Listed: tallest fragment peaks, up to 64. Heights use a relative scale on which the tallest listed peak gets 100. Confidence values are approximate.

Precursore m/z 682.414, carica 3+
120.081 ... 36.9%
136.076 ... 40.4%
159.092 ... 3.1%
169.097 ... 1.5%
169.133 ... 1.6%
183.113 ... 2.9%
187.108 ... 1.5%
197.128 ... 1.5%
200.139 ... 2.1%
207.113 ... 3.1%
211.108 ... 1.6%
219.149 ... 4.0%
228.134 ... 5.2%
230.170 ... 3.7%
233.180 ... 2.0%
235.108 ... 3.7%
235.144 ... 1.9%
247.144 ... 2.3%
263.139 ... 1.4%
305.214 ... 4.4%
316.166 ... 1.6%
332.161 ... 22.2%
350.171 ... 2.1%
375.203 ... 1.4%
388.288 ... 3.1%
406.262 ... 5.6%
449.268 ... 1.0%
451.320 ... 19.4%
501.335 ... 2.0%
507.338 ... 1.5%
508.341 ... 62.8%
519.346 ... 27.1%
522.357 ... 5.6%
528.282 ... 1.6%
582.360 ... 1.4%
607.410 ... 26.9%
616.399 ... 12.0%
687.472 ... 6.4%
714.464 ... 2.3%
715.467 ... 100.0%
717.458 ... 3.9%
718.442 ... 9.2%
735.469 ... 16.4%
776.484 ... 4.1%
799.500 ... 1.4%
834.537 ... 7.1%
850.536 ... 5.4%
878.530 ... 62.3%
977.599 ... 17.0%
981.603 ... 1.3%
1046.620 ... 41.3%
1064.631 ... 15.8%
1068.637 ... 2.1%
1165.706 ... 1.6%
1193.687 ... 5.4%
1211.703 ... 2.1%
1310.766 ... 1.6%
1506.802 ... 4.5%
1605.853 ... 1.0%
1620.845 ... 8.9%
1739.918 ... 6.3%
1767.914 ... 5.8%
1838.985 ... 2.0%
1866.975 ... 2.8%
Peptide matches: {"[TMTpro]-TLPVYVSFVQVGK[TMTpro]": "99%"}
Modified residues: a TMTpro tag on the N-terminus and a TMTpro tag on K13; Calculated mass: 2044.2218 Da; Share of listed intensity explained: 89%; Bond coverage: 12 of 12; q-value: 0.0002; Protein: Ankyrin 3 (Ank3, A0ABK0M8U1); Location: 3036-3048; Neutral mass: 2044.220 Da; Order not fixed by the main ion series: none
Fragment matches:
y1	451.32
y2	508.34
y3	607.41
y4	735.47
y5	834.54
y6	981.60
y7	1068.64
b1	406.26
b2	519.35
b3	616.40
b4	715.47
b5	878.53
b6	977.60
b7	1064.63
b8	1211.70
b9	1310.77
y4-H2O	717.46
y4-NH3	718.44
b2-H2O	501.34
b7-H2O	1046.62
b8-H2O	1193.69
a4	687.47
a5	850.54
internal VS-H2O	169.10
internal PV-CO	169.13
internal VS	187.11
internal PV	197.13
internal VQ-CO	200.14
internal SF-CO	207.11
internal FV-CO	219.15
internal VQ	228.13
internal SF	235.11
internal VY-CO	235.14
internal FV	247.14
internal VY	263.14
internal YVS-H2O	332.16
internal YVS	350.17
internal FVQ	375.20
F immonium	120.08
Y immonium	136.08
intact tag	305.21

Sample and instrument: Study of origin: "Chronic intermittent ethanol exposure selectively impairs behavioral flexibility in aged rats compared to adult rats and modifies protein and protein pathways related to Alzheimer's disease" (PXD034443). The sample material stems from Rattus norvegicus. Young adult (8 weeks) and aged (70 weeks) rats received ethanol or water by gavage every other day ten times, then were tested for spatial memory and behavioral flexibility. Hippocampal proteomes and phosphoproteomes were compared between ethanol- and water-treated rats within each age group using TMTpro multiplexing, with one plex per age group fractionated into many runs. The sample: material: hippocampus; time: young adult (8 weeks old at start); tmt mix: ethanol gavage and water gavage rats; fraction: 23. Proteins were subjected to digestion with trypsin. Data were collected on Q Exactive HF.